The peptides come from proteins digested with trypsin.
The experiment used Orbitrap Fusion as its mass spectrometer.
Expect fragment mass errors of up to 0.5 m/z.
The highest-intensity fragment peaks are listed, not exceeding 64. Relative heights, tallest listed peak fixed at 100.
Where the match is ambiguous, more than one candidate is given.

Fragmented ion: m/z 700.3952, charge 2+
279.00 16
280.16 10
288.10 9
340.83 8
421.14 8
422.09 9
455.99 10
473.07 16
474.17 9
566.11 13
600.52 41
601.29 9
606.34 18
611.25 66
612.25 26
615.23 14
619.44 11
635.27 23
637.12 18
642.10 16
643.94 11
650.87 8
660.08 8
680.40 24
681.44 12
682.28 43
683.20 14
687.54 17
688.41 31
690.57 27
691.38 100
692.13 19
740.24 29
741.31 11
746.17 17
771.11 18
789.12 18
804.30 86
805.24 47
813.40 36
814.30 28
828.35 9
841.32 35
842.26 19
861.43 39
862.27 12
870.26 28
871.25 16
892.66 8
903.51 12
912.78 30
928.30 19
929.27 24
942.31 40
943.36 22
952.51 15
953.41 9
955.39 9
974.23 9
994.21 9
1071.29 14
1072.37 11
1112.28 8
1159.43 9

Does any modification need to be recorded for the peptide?
Nope.

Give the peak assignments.
ion	m/z
y2	288.10
y5	611.25
y6	740.24
y7	841.32
y7^2	421.14
y8	942.31
y9	1071.29
y11^2	615.23
y12^2	650.87
b7	660.08
b8	789.12
b7-H2O	642.10
b8-H2O	771.11
precursor-H2O^2	691.38
y5 13C	612.25
y6 13C	741.31
y7 13C	842.26
y8 13C	943.36
y9 13C	1072.37

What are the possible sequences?
VAASETTEPLLLR - 99%